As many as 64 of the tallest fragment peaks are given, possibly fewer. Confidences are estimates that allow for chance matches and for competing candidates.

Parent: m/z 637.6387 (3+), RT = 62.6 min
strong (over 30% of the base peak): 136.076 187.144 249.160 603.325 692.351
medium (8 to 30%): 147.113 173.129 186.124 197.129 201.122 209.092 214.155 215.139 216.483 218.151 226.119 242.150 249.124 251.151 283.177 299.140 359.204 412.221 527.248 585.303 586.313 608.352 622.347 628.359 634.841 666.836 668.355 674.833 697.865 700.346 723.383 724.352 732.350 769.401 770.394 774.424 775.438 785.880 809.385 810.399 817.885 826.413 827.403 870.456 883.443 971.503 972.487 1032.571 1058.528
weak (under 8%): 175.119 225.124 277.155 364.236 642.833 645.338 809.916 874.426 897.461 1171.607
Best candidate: YLGGSM[Oxidation]DLSTFDFRTGK, 99%
Modified residues: oxidation on M6
Molecular formula: C84H127N21O28S
Monoisotopic mass: 1909.8880 Da
Precursor error: +3.3 ppm
Explained intensity: 34%
Bonds covered: 9 of 16
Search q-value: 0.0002
Source protein: Methyl-CpG-binding domain protein 3 (Mbd3, Q9Z2D8)
Location: 52-68
Species: Mus musculus
Order not shown by the fragments: G3-D7, F13-G16
Peak annotations: {"immonium Y": 136.076, "y1": 147.113, "y2-H2O": 186.124, "a2": 249.160, "b2": 277.155, "y10^2": 586.313, "y5": 608.352, "y6": 723.383, "y15-CH4SO^2": 785.880, "y15-NH3^2": 809.385, "y15^2": 817.885, "y7": 870.456, "y16^2": 874.426, "y8": 971.503, "y9": 1058.528, "y10": 1171.607}

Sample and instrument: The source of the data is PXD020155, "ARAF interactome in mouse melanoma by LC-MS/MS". The biological source of the sample is Mus musculus. Enzyme: trypsin. Instrument: Q Exactive HF-X (fragmentation by HCD).